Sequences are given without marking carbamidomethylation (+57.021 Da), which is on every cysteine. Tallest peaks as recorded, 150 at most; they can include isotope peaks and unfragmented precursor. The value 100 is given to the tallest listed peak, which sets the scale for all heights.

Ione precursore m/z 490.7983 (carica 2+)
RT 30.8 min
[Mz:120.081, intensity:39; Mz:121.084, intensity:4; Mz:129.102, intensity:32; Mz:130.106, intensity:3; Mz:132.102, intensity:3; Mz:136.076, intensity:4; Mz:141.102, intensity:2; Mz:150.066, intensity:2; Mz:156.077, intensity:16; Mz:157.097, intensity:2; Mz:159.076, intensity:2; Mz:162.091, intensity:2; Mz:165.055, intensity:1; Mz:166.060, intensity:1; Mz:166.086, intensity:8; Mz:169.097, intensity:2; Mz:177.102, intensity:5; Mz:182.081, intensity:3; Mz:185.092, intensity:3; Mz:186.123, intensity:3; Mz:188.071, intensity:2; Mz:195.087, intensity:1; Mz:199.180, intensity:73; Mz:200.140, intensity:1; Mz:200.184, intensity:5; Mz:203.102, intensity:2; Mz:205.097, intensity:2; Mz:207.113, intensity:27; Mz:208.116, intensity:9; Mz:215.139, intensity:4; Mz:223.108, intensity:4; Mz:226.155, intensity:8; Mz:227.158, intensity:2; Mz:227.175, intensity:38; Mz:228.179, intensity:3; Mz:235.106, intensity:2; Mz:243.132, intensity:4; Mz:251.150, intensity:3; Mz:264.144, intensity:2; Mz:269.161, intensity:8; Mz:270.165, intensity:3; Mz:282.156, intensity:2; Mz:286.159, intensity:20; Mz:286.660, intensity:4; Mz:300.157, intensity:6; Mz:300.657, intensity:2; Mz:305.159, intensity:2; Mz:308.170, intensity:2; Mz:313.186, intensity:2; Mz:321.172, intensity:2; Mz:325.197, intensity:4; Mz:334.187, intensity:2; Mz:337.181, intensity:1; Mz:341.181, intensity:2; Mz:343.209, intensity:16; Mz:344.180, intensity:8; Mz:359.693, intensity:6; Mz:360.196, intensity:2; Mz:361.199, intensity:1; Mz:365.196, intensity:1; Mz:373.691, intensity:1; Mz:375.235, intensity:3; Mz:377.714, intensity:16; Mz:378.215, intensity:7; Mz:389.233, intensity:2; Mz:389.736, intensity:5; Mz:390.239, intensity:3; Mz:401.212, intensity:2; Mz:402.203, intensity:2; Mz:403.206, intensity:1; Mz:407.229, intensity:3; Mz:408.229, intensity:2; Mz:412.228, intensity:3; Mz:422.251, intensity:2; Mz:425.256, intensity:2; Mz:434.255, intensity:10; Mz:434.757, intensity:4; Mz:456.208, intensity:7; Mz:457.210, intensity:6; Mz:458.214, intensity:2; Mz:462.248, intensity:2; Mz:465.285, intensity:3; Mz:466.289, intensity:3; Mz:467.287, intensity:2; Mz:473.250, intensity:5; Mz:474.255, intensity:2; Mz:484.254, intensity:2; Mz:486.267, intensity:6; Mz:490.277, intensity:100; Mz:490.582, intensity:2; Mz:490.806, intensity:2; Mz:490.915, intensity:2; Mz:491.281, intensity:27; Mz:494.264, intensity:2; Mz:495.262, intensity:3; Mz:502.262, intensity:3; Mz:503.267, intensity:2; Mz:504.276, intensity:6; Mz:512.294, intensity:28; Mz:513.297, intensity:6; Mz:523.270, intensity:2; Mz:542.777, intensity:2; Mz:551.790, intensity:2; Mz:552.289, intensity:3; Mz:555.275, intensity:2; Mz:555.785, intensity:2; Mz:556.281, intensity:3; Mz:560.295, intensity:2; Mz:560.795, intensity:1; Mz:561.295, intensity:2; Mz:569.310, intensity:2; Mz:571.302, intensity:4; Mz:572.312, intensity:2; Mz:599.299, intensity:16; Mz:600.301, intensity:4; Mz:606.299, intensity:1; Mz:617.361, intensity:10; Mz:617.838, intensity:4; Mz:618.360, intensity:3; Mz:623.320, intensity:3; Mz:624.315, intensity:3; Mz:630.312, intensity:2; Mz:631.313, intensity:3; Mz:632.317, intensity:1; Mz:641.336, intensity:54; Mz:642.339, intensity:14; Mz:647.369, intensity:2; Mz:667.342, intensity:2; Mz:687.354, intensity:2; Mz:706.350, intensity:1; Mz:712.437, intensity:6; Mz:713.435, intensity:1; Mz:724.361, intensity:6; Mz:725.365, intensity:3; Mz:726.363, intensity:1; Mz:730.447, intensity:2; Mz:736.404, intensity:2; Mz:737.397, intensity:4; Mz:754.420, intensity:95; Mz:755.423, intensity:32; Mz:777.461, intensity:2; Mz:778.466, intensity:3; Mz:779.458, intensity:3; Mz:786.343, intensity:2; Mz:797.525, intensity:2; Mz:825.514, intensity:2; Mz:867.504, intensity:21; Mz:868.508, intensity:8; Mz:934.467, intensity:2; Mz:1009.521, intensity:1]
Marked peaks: 156.077 is y1, 269.161 is y2, 512.294 is y4, 641.336 is y5, 321.172 is y5^2+, 754.420 is y6, 377.714 is y6^2+, 867.504 is y7, 434.255 is y7^2+, 227.175 is b2, 712.437 is b6, 825.514 is b7, 251.150 is y2-18, 495.262 is y4-17, 623.320 is y5-18, 624.315 is y5-17, 736.404 is y6-18, 737.397 is y6-17, 199.180 is a2, 797.525 is a7, 215.139 is internal IE-28, 243.132 is internal IE, 486.267 is internal IESR, 200.184 is a2 M+1, 228.179 is b2 M+1, 270.165 is y2 M+1, 378.215 is y6^2+ M+1, 434.757 is y7^2+ M+1, 513.297 is y4 M+1, 642.339 is y5 M+1, 713.435 is b6 M+1, 755.423 is y6 M+1, 868.508 is y7 M+1
Putative peptide: ILIESRIH
Probability correct: 99%
PTMs: none
Molecular formula: C44H77N13O12
Mass error: +0.6 ppm
Bond coverage: 6 of 7
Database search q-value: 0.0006
From protein: Small ribosomal subunit protein uS15 (RPS13, P62277)
Taxon: Homo sapiens
Neutral mass: 979.582 Da
Residues whose order the peaks leave open: S5-R6

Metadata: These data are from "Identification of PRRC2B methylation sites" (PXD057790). Species sampled: Homo sapiens. The study asks whether arginines in the RG-rich regions of the human RNA-binding protein PRRC2B are methylated. HA-tagged PRRC2B was immunoprecipitated from transfected HEK 293T cells, digested with chymotrypsin and analysed by LC-MS/MS to map methylated arginines. Sample conditions: strain: HEK 293T; extract: chymotrypsin digest. For digestion, chymotrypsin was used. MS2 spectra: HCD, acquired on Q Exactive.